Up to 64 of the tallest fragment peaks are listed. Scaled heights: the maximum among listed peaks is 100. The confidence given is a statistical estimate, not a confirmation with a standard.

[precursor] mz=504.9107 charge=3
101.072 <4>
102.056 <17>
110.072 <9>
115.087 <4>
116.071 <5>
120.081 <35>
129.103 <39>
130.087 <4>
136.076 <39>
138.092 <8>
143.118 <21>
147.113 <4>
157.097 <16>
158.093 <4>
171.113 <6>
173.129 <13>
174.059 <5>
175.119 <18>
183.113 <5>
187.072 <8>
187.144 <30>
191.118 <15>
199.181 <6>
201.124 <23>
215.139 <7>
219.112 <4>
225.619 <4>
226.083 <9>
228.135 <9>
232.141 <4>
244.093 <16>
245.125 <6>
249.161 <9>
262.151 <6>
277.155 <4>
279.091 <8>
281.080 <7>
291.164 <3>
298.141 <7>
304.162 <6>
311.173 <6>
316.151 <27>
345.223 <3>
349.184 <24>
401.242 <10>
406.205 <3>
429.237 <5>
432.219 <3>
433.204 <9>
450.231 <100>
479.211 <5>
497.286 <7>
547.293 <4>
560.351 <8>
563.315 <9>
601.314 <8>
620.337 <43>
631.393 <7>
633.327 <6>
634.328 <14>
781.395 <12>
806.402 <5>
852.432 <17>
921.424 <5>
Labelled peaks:
y1	175.119
y2	262.151
y3	349.184
y4	450.231
y4++	225.619
y5	563.315
y6	620.337
y8	806.402
y9	921.424
b2	201.124
b3	316.151
b4	429.237
y1-NH3	158.093
y2-NH3	245.125
y4-H2O	432.219
y4-NH3	433.204
b2-H2O	183.113
b3-H2O	298.141
a2	173.129
a4	401.242
int. GI-CO	143.118
int. GI	171.113
int. GE	187.072
int. IT-CO	187.144
int. IT	215.139
int. GEG-H2O	226.083
int. GEG	244.093
int. IY-CO	249.161
int. IY	277.155
int. SDIY	479.211
imm. E	102.056
imm. Y	136.076
Rank 1: ISDIYDGEGITSSR
Confidence: near certain, 99%
Competing matches: n/a
Molecular formula: C63H101N17O26
Bonds covered: 11 of 13
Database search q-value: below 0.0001
Protein: Phosphopentomutase (drm, P46353)
Species: Bacillus subtilis

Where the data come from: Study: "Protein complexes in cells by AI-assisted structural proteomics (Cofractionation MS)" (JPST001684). The sample material stems from Bacillus subtilis subsp. subtilis str. 168. Conditions of this sample: strain: 168. Proteins were subjected to digestion with trypsin. Tandem mass spectra were obtained on Q Exactive.